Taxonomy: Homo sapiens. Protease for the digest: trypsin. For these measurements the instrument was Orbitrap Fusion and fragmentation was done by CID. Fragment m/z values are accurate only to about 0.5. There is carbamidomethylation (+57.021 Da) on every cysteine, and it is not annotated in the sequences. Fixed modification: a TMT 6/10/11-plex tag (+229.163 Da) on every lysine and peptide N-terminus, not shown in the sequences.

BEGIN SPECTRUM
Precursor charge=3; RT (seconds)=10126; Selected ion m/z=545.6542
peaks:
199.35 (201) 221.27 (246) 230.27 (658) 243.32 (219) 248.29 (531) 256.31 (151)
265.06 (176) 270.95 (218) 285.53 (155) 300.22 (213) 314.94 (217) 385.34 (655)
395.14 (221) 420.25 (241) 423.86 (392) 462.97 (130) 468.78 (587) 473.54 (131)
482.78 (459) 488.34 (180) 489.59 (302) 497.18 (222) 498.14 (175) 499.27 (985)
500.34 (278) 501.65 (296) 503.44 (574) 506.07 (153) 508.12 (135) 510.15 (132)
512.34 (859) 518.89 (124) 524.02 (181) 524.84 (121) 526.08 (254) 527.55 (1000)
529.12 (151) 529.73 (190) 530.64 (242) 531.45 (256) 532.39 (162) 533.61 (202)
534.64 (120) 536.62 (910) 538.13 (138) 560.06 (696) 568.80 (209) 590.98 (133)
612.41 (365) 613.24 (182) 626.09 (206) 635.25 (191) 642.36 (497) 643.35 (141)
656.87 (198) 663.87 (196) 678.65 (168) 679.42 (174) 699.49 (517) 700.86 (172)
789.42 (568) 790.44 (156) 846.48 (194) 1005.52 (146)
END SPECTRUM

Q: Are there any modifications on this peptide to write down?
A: No, there is none to report.

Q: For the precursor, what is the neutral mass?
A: It is 1633.941 Da, since (m/z − 1.00728) × 3 gives that value.

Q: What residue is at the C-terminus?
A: R = arginine.

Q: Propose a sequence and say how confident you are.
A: DLALFFSLNPIR
Probability correct: 99%

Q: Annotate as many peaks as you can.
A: 385.34 (y(3)); 423.86 (y(7)²⁺); 468.78 (b(6)²⁺); 497.18 (y(8)²⁺); 499.27 (y(4)); 500.34 (y(4)+i); 503.44 (b(7)-H2O²⁺); 512.34 (b(7)²⁺); 560.06 (b(8)-H2O²⁺); 568.80 (b(8)²⁺); 612.41 (y(5)); 613.24 (y(5)+i); 626.09 (b(9)²⁺); 642.36 (b(4)); 643.35 (b(4)+i); 699.49 (y(6)); 789.42 (b(5)); 790.44 (b(5)+i); 846.48 (y(7)); 1005.52 (b(7)-H2O)